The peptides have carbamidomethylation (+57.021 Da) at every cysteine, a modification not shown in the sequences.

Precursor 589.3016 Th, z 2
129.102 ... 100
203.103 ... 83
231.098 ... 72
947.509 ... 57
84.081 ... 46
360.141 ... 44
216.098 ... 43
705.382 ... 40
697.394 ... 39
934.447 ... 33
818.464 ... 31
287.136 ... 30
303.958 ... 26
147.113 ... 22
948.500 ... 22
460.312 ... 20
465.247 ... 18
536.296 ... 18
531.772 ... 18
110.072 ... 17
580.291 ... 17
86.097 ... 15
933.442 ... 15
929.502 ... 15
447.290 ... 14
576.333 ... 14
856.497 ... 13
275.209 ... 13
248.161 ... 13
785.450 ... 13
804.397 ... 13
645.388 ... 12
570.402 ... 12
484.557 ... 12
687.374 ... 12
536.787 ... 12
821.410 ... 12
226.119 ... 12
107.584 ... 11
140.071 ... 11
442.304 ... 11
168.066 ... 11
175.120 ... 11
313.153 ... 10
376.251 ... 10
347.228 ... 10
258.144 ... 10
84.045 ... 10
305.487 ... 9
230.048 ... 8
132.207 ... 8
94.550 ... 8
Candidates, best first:
#1 TEELEEATKK (75%)
Measured neutral mass: 1176.589 Da
Identified fragments:
ion	m/z
E-H2O immonium	84.045
K-NH3 immonium	84.081
L/I immonium	86.097
y1-H2O	129.102
y1	147.113
a2	203.103
b2	231.098
y2	275.209
b3	360.141
y3	376.251
y4	447.290
y8-H2O^2	465.247
y5	576.333
prec-H2O^2	580.291
y6-H2O	687.374
y6	705.382
y7	818.464
y8-H2O	929.502
y8	947.509

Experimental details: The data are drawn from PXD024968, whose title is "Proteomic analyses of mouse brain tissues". Taxon: Mus musculus. Enzyme: trypsin. MS/MS on Q Exactive HF, fragmentation by HCD.